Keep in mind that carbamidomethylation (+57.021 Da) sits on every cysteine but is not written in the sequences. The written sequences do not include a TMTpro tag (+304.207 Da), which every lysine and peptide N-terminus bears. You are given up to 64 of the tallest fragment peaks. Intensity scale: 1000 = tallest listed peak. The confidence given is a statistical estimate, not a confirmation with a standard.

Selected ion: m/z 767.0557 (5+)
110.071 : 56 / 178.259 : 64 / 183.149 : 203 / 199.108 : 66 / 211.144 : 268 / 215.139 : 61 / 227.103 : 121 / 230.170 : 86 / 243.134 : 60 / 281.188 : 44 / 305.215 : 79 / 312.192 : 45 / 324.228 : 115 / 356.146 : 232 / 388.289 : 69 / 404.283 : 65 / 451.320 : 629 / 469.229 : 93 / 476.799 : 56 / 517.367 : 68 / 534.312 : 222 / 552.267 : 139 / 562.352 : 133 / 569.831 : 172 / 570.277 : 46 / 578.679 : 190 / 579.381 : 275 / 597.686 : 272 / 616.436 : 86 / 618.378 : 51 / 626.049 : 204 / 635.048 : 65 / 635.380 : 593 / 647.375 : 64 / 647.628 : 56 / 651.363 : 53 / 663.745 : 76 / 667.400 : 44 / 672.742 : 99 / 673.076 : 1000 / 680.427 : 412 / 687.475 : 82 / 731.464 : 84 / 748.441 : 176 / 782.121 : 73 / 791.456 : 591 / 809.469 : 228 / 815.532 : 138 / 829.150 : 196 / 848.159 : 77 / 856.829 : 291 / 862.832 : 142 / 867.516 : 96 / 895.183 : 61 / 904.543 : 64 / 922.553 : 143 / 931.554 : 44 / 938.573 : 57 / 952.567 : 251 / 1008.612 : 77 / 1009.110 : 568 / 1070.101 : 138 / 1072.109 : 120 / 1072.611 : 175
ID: VLVAQHDAYKGLLPEELTPLILETQK
Probability: 99%
Modifications: only the fixed ones
Calculated mass: 3830.2379 Da
Cleavages seen: 23 of 25
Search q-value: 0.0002
Protein match: Electron transfer flavoprotein subunit alpha, mitochondrial (Etfa, Q99LC5)
Residues: 76-101
Observed mass: 3830.242 Da
Order taken from the database: P14-E15
Identified fragments: y1 = 451.320, y2 = 579.381, y3 = 680.427, y4 = 809.469, y5 = 922.553, y23³⁺ = 1072.611, b1 = 404.283, b2 = 517.367, b3 = 616.436, b4 = 687.475, b5 = 815.532, b6²⁺ = 476.799, b7²⁺ = 534.312, b8²⁺ = 569.831, b9²⁺ = 651.363, b10²⁺ = 867.516, b10³⁺ = 578.679, b11³⁺ = 597.686, b12²⁺ = 952.567, b12³⁺ = 635.380, b13²⁺ = 1009.110, b13³⁺ = 673.076, b15³⁺ = 748.441, b16³⁺ = 791.456, b17³⁺ = 829.150, b18³⁺ = 862.832, b19³⁺ = 895.183, y2-NH3 = 562.352, y5-H2O = 904.543, int(LP-CO) = 183.149, int(TP) = 199.108, int(LP) = 211.144, int(LT) = 215.139, int(PE) = 227.103, int(EL) = 243.134, int(LTP) = 312.192, int(LLP) = 324.228, int(PEE) = 356.146, int(LPEE) = 469.229, int(PEELT) = 570.277, int(PLILET) = 667.400, imm H = 110.071, tag ion = 305.215

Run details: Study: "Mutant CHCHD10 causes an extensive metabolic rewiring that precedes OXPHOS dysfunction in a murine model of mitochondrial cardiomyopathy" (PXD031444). Taxonomy: Mus musculus. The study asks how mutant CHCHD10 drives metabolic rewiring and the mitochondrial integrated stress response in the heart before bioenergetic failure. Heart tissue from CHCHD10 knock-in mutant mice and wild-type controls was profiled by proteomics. Conditions of this sample: material: heart. The protein sample was treated with trypsin for digestion. Fragmentation: HCD; instrument: Orbitrap Fusion Lumos.